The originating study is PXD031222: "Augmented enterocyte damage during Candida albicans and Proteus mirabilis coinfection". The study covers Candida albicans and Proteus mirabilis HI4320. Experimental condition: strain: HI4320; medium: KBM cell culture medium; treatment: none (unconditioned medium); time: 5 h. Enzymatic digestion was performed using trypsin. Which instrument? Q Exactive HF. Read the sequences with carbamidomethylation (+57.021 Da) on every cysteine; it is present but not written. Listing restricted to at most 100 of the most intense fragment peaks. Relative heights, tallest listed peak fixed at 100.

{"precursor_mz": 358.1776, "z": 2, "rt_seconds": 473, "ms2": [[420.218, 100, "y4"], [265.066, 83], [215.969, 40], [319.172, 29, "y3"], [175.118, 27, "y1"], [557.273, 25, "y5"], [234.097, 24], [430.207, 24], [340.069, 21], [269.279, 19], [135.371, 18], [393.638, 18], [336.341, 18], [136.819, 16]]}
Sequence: GTHTGSR [0.99]
Modified residues: none | Theoretical neutral mass: 714.3409 Da | Bonds covered: 4 of 6 | From protein: Small ribosomal subunit protein uS5 (rpsE, B4F1K1) | Protein positions: 87-93 | Protein's organism: Proteus mirabilis | Order taken from the database: G1-T2, G5-S6